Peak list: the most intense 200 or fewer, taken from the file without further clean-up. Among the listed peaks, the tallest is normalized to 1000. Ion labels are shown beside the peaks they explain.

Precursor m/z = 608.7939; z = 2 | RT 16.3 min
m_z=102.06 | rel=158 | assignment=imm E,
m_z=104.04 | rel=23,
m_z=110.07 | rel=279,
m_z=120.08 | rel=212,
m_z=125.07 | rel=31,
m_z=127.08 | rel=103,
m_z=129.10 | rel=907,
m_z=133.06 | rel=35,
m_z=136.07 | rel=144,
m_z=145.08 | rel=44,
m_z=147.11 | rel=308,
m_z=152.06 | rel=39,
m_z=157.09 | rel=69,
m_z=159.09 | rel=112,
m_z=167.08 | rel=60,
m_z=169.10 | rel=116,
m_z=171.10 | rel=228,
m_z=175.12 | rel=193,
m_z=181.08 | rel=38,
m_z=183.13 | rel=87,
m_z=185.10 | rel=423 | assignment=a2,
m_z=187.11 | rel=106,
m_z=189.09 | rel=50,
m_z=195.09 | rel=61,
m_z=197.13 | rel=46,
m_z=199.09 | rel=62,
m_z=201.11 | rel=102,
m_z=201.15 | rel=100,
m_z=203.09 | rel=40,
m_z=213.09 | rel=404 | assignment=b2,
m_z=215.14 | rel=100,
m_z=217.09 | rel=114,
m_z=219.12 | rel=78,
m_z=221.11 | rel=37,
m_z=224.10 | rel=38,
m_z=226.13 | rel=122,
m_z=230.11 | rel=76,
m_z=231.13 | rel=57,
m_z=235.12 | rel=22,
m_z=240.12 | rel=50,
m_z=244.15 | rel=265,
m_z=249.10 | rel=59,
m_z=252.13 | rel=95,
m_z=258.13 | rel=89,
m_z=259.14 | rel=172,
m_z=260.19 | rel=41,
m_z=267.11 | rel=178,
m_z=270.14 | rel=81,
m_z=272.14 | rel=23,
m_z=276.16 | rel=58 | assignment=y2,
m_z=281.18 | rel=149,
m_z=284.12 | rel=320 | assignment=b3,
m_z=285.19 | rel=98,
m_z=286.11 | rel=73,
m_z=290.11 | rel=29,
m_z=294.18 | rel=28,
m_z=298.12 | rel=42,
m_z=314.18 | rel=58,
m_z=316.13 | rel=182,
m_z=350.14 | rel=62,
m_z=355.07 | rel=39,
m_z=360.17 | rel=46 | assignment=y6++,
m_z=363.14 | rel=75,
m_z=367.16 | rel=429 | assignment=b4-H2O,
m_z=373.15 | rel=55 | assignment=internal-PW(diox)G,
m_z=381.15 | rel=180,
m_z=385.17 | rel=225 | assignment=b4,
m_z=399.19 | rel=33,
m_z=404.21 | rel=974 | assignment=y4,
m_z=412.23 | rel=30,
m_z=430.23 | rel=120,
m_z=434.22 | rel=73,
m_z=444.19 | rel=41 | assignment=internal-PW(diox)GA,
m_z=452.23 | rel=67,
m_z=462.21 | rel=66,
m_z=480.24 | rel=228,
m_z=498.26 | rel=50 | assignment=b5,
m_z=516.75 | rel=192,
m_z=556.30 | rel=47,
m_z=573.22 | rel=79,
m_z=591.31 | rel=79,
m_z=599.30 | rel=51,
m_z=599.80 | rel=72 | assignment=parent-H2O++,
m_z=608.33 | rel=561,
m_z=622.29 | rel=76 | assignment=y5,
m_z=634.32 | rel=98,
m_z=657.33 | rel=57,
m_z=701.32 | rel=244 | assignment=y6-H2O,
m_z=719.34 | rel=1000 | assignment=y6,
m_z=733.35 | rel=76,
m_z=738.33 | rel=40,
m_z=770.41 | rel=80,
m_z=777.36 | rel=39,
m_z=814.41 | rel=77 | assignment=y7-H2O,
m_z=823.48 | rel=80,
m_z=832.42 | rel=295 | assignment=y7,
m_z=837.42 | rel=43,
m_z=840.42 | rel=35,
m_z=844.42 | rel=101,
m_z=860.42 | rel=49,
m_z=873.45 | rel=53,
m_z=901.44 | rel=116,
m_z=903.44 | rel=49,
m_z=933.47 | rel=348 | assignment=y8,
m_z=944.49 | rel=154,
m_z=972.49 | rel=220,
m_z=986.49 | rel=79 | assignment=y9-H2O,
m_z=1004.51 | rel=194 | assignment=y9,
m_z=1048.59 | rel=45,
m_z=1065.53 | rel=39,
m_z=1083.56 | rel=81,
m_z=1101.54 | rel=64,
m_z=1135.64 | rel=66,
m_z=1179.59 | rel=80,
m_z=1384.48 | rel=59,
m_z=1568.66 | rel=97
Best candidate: DPATLPW(diox)GAEK
Chance of being right: 90%
Chemical formula: C54H81N13O19
Monoisotopic mass: 1215.5772 Da
Error: -3.2 ppm
Matched intensity: 36%
Bond coverage: 7 of 10
Observed mass: 1215.573 Da

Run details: Proteins were digested with trypsin.